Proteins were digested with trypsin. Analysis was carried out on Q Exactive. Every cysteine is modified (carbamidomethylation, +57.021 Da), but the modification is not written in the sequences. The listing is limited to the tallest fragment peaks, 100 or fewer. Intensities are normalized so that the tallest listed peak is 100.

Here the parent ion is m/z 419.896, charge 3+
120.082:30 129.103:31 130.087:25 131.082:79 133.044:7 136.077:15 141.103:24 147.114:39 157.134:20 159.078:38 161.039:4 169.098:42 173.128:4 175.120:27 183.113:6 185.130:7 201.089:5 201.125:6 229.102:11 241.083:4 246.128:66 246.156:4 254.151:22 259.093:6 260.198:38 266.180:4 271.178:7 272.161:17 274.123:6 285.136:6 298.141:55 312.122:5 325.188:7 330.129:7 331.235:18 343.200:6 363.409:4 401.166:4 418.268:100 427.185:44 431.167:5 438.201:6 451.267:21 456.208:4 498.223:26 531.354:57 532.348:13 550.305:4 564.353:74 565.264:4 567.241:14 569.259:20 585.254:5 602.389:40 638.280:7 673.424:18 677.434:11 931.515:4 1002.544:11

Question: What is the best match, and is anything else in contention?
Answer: SAPAEEAAISALK
P(correct): 99%

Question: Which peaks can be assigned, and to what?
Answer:
y1 +K	147.114
y2 +L	260.198
y3 +A	331.235
y4 +S	418.268
y5 +I	531.354
y5++	266.180
y6 +A	602.389
y7 +A	673.424
y9 +EE	931.515
y10 +A	1002.544
y11++ +P	550.305
b2 +SA	159.078
b5 +PAE	456.208
b6 +E	585.254
y1-H2O	129.103
y1-NH3	130.087
y4-NH3++	201.125
b5-H2O	438.201
b6-H2O	567.241
b7-H2O	638.280
a2	131.082
int AP-CO	141.103
int AI-CO	157.134
int AP	169.098
int AI	185.130
int AE	201.089
int EE-H2O	241.083
int AIS-H2O	254.151
int EE	259.093
int AIS	272.161
int PAE	298.141
int AEE-H2O	312.122
int AEE	330.129
int AAIS	343.200
int AEEA	401.166
int PAEE	427.185
int PAEEA	498.223
int PAEEAA	569.259

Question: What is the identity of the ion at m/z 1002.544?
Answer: Peak at m/z 1002.544, assigned y10: the last 10 residues (AEEAAISALK), charge 1+.